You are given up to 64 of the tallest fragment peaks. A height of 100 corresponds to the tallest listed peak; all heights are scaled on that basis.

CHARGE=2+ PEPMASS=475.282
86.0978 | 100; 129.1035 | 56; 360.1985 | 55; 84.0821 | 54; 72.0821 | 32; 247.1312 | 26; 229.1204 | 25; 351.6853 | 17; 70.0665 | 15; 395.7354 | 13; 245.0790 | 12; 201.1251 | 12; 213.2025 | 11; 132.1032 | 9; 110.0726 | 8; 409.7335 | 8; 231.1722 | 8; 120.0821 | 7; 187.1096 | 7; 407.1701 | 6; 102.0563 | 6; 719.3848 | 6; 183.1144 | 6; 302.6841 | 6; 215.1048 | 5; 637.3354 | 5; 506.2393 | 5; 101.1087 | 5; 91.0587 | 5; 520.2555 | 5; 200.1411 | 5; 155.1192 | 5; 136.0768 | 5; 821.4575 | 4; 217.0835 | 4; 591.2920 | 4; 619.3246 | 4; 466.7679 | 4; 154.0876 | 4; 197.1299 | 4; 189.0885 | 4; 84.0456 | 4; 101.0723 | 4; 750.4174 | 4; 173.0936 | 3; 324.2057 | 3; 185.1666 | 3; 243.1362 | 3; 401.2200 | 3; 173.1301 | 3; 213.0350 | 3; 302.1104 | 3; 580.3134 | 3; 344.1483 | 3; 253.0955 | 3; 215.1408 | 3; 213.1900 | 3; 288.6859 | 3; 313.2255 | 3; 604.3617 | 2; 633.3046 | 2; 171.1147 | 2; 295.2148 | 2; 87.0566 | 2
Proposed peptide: KAIGPHDVL
Chance of being right: 99%
Mods: none; Formula: C43H72N12O12; Theoretical neutral mass: 948.5393 Da; Matched intensity: 60%; Backbone bonds with an ion: 7 of 8; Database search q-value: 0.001; Source protein: Splicing factor 3B subunit 1 (SF3B1, O75533); Location: 1086-1094; Protein's organism: Homo sapiens; Order not shown by the fragments: P5-H6
Matched peaks: y1 (132.1032), y2 (231.1722), y5 (580.3134), y6 (637.3354), y7 (750.4174), y8 (821.4575), b2 (200.1411), b3 (313.2255), b6 (604.3617), b6^2+ (302.6841), b7 (719.3848), b7^2+ (360.1985), b8^2+ (409.7335), y6-H2O (619.3246), b2-NH3 (183.1144), b3-H2O (295.2148), b7-NH3^2+ (351.6853), b8-NH3^2+ (401.2200), a1 (101.1087), precursor-NH3^2+ (466.7679), int IG (171.1147), int DV-CO (187.1096), int DV (215.1048), int HD (253.0955), int GPHD (407.1701), imm(P) (70.0665), imm(V) (72.0821), imm(K-NH3) (84.0821), imm(L/I) (86.0978), imm(H) (110.0726)

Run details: Organism(s): Homo sapiens. Recorded for this sample: strain: HAP1; material: cultured cells; extract: HLA class I immunopeptides (W6/32 immunoprecipitation). The peptides under study were measured in the absence of a protease digestion step. Spectra from Q Exactive HF, fragmentation method HCD.